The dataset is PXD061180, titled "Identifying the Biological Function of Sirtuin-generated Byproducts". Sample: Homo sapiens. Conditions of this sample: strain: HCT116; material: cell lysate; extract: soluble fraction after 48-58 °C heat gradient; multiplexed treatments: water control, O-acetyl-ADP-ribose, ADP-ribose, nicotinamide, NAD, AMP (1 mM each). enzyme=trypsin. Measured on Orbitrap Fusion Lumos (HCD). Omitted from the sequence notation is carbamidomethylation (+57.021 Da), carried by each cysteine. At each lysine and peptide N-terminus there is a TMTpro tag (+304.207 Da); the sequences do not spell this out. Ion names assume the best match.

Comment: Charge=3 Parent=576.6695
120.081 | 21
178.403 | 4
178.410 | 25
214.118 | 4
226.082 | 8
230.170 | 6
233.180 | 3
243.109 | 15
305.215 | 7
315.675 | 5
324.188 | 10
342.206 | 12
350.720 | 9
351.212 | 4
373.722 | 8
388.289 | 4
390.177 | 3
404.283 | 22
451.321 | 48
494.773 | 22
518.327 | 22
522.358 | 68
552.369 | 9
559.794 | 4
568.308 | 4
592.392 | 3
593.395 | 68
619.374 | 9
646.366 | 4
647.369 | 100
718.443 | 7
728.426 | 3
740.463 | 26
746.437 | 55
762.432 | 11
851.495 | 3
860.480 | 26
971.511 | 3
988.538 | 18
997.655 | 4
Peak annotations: 451.321 (y1), 522.358 (y2), 593.395 (y3), 740.463 (y4), 404.283 (b1), 518.327 (b2), 647.369 (b3), 746.437 (b4), 860.480 (b5), 988.538 (b6), 851.495 (y5-17), 728.426 (b4-18), 971.511 (b6-17), 619.374 (a3), 718.443 (a4), 214.118 (int(VN)), 243.109 (int(NQ)), 390.177 (int(NQF)), 120.081 (imm(F)), 305.215 (intact tag)
Call: VNEVNQFAAK
Confidence: confident
Close rivals: none
Modified residues: only the fixed ones
Mass error: +0.2 ppm
Intensity explained: 77%
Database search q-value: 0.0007
Source protein: Spectrin alpha chain, non-erythrocytic 1 (SPTAN1, Q13813)
Protein positions: 205-214
Protein's organism: Homo sapiens
Observed mass: 1726.987 Da
Residues the ladder does not order: none